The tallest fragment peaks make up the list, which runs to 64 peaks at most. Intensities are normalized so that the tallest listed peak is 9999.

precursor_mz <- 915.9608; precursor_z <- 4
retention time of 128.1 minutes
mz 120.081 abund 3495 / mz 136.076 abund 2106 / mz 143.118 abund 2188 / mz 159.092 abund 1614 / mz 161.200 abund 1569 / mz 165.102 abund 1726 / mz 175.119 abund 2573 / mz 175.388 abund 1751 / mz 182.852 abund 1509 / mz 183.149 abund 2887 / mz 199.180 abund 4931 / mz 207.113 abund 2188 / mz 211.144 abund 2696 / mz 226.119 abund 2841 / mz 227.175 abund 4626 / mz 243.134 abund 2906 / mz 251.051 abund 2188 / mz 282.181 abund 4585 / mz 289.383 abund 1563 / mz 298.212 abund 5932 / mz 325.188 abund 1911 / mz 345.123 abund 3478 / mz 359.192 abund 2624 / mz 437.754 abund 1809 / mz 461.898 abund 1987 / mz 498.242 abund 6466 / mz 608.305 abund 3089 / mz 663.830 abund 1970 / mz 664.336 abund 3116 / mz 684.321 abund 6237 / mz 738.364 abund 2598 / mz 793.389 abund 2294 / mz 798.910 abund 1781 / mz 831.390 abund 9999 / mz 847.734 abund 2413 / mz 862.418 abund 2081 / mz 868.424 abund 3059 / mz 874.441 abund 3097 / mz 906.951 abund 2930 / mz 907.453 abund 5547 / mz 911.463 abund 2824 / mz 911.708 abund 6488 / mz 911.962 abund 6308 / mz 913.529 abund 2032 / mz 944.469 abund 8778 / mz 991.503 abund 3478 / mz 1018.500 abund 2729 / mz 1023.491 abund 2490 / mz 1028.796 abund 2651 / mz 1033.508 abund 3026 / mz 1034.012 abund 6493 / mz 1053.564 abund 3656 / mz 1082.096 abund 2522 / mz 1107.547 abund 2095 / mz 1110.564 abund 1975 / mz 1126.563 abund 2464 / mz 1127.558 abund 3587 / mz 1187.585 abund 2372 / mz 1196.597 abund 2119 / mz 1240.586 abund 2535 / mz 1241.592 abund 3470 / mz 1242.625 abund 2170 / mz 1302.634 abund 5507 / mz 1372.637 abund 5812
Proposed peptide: (carb)-VTVEHPDKLEEKFPQVAATGDGPDIIFWAHDR (prob. 20%); or VTVEHPDK(carb)LEEKFPQVAATGDGPDIIFWAHDR (prob. 5%)
The doubt is over which residue is modified.
Fragment assignments (first sequence): imm F at 120.081; imm W at 159.092; y1 at 175.119; b2-18 at 226.119; b3-18 at 325.188; y4 at 498.242; y11^2+ at 663.830; y11^2+ isotope at 664.336; y5 at 684.321; y20^3+ at 738.364; y6 at 831.390; y16-18^2+ at 862.418; parent-18^4+ at 911.463; parent-17^4+ at 911.708; parent-17^4+ isotope at 911.962; y7 at 944.469; y19^2+ at 1033.508; y19^2+ isotope at 1034.012; b20^2+ at 1110.564; b22-18^2+ at 1187.585; b22^2+ at 1196.597; b24^2+ at 1302.634

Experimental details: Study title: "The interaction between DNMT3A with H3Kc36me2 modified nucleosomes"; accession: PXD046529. The sample was taken from Homo sapiens. Experimental condition: material: recombinant DNMT3A1 (1-427) in complex with H3Kc36me2 nucleosomes; treatment: EDC/sulfo-NHS cross-linking; extract: gel bands above DNMT3A1 1-427, tryptic digest. Proteolytic enzyme: trypsin. Analysis was carried out on Orbitrap Fusion Lumos.